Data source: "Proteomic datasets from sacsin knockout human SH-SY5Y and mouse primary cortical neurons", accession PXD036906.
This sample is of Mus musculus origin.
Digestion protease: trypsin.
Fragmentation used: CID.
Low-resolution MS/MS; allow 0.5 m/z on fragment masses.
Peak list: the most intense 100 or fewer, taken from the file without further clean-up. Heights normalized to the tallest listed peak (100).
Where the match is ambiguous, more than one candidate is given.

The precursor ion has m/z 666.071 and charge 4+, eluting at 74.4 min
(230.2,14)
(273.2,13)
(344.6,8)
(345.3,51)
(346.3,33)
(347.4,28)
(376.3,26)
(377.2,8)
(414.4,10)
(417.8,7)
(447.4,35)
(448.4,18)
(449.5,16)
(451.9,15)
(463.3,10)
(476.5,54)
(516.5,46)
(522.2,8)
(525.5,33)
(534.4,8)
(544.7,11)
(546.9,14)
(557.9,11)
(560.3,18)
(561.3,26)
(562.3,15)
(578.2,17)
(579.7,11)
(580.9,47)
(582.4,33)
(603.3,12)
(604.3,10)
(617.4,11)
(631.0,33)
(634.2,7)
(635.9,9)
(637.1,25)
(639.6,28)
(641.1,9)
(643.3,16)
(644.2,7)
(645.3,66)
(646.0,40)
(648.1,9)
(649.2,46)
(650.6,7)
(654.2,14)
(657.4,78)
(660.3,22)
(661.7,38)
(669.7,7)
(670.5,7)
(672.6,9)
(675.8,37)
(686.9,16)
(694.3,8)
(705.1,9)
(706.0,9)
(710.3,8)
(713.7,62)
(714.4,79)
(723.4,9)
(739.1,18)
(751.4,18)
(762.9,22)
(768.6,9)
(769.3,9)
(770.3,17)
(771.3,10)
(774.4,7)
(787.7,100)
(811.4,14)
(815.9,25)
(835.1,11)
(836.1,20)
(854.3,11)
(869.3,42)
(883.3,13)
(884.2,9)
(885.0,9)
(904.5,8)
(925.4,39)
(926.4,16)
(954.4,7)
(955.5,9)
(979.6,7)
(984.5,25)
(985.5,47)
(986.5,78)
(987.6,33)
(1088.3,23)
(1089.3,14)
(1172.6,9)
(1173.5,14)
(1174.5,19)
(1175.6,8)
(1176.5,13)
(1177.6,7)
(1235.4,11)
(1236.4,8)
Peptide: [TMT6plex]-YEN[Deamidated]GC[Carbamidomethyl]AYFHEEEREGLAK[TMT6plex] - 0.95
Taxon: Mus musculus
Residues whose order the peaks leave open: Y1-E2, R13-E14
Fragment matches: 376.3 = y(1) | 377.2 = y(1) M+1 | 447.4 = y(2) | 451.9 = y(6)^2 | 476.5 = y(10)^3 | 516.5 = y(7)^2 | 522.2 = b(2) | 525.5 = y(11)^3 | 560.3 = y(3) | 580.9 = y(8)^2 | 617.4 = y(4) | 645.3 = y(9)^2 | 661.7 = prec-18^4 | 675.8 = y(15)^3 | 686.9 = b(9)^2 | 694.3 = b(4) | 713.7 = y(10)^2 | 751.4 = b(10)^2 | 787.7 = y(11)^2 | 815.9 = b(11)^2 | 854.3 = b(5) | 869.3 = y(12)^2 | 904.5 = y(13)^2 | 925.4 = b(6) | 926.4 = b(6) M+1 | 984.5 = y(14)^2 | 1088.3 = b(7) | 1089.3 = b(7) M+1 | 1235.4 = b(8) | 1236.4 = b(8) M+1